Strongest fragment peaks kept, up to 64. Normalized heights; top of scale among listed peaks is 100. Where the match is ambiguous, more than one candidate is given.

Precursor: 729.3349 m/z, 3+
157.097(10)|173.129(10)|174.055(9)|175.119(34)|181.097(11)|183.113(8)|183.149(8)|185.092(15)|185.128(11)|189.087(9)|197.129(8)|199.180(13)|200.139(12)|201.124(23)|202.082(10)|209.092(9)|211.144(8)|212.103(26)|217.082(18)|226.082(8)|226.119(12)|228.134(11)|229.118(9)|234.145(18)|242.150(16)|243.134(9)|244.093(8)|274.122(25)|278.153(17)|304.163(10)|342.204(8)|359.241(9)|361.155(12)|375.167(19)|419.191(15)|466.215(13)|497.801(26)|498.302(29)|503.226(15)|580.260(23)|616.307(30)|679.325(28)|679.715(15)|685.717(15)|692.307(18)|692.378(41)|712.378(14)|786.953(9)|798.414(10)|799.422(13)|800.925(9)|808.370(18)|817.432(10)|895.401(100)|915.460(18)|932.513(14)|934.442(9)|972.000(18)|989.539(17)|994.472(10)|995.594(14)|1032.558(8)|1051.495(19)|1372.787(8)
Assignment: LC[Carbamidomethyl]SLW[Dioxidation]LENSGVSEVNGMMK, probability 0.85 or something else, probability 0.15
Elemental formula: C91H148N24O32S3
Calculated monoisotopic mass: 2184.9854 Da
Intensity explained: 30%
Cleavages seen: 12 of 18
Protein: Serine-protein kinase ATM (ATM, Q13315)
Location: 2487-2505
Protein's organism: Homo sapiens
Observed mass: 2184.983 Da
What each peak is: 274.122 b2 | 278.153 y2 | 361.155 b3 | 419.191 internal SLW[Dioxidation] | 466.215 y4 | 580.260 y5 | 679.325 y6 | 692.307 b5 | 808.370 y7 | 895.401 y8 | 934.442 b7 | 994.472 y9 | 1051.495 y10

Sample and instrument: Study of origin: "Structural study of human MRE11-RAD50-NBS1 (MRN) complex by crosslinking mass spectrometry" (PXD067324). The sample was obtained from Homo sapiens. Crosslinking mass spectrometry of purified recombinant human MRE11-RAD50-NBS1 (MRN) complex bound to DNA in the presence of ATM, to support cryo-EM structural models of DNA end sensing. One crosslinked gel sample was injected twice with two stepped collision energy settings. Conditions of this sample: material: purified recombinant MRN complex with ATM and DNA; strain: Expi293F (expression host); treatment: BS3 crosslinking with 80 bp dsDNA, ATP and ATM; extract: in-gel trypsin digest. Cleaved with trypsin. What were the spectra measured on? Orbitrap Exploris 480. Where isotope peaks gave a fragment's charge, it was converted to its singly charged m/z.